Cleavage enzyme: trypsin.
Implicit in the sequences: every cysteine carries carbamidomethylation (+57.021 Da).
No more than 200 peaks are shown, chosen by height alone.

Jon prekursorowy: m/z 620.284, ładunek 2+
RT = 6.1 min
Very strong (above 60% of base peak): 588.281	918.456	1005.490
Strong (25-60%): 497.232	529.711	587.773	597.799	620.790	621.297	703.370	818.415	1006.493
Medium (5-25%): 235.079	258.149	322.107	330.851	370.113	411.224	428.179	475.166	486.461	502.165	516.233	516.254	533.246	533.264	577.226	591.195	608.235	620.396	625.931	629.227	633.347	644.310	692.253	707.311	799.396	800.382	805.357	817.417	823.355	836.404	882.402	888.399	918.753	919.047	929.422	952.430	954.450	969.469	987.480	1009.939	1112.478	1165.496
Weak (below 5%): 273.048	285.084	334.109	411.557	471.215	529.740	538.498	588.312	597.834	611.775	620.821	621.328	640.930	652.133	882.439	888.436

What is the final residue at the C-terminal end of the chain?
K = lysine.

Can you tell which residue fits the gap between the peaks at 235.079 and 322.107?
Observed difference: 87.028. Matching residue: serine (S). Residue mass: 87.032.

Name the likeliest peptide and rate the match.
SM(ox)STNAVQEEK
Reliability: 99%

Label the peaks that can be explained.
* 235.079 = b2
* 258.149 = y2-H2O
* 322.107 = b3
* 516.233 = y4-NH3
* 533.264 = y4
* 608.235 = b6
* 611.775 = precursor-NH3++
* 703.370 = y6
* 707.311 = b7
* 799.396 = y7-H2O
* 800.382 = y7-NH3
* 817.417 = y7
* 918.456 = y8
* 987.480 = y9-H2O
* 1005.490 = y9
* 1006.493 = y9 13C

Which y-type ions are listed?
y4, y6, y7, y8 and y9.

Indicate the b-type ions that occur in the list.
b2, b3, b6 and b7.

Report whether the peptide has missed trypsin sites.
It has none.

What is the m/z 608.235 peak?
The peak at m/z 608.235 belongs to b6, i.e. the first 6 residues (SMSTNA), charge 1+.